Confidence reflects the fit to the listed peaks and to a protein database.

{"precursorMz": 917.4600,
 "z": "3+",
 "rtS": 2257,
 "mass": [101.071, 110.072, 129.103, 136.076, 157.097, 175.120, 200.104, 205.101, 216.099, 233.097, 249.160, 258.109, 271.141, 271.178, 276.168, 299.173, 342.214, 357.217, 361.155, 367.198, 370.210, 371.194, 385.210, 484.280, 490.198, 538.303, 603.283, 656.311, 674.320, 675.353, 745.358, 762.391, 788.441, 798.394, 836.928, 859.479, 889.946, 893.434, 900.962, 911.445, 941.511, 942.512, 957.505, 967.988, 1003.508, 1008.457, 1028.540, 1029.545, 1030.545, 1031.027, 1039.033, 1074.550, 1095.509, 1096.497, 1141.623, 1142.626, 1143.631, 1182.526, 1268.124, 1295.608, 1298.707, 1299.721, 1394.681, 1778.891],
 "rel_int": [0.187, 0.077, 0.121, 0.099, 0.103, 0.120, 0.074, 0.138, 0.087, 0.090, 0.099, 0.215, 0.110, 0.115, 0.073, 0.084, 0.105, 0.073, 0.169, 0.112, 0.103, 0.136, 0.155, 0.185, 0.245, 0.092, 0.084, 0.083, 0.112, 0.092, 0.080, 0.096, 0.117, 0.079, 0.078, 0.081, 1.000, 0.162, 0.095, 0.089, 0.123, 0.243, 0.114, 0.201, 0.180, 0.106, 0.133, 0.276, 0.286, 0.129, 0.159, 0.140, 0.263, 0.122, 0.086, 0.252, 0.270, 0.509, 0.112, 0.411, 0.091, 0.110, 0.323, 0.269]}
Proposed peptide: TMQELAAAGVPSSIVLSSDMSHYVTR
Estimated confidence: 99%
Formula: C117H192N32O40S2
Monoisotopic mass: 2749.3415 Da
Precursor error: +6.1 ppm
Taxon: Nitratidesulfovibrio vulgaris
Measured neutral mass: 2749.358 Da
Residues whose order the peaks leave open: T1-M2, G9-V10, P11-I14, S21-H22, Y23-V24
Peak assignments:
- 889.946: y16(2+)
- 1182.526: y10
- 1295.608: y11
- 1394.681: y12
- 1778.891: y16
- 490.198: b4
- 258.109: internal-QE
- 967.988: y18(2+)
- 101.071: immonium Q
- 484.280: internal-PSSIV
- 1003.508: y19(2+)
- 361.155: b3
- 893.434: y7
- 1039.033: y20(2+)
- 385.210: internal-ELAA
- 1074.550: y21(2+)
- 205.101: a2
- 371.194: internal-QEL
- 129.103: internal-GV-CO
- 175.120: y1
- 674.320: b6
- 271.141: internal-AAAG
- 1008.457: y8
- 157.097: internal-GV
- 136.076: immonium Y
- 762.391: y6
- 538.303: y4
- 233.097: b2
- 299.173: internal-AAGV
- 603.283: b5
- 656.311: b6-H2O
- 745.358: b7
- 110.072: immonium H
- 200.104: internal-AAG
- 276.168: y2

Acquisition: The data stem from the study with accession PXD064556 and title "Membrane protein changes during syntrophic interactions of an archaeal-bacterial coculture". Species listed for the study: Nitratidesulfovibrio vulgaris str. Hildenborough and Methanococcus maripaludis S2. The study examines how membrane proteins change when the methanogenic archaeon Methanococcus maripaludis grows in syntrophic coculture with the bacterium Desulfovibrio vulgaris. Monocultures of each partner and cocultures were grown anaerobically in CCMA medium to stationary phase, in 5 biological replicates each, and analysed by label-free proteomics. Experimental condition: material: whole cells; medium: CCMA medium, anaerobic, 37 °C; time: stationary phase. Proteolysis: trypsin. Instrument: Orbitrap Exploris 480 (fragmentation by HCD).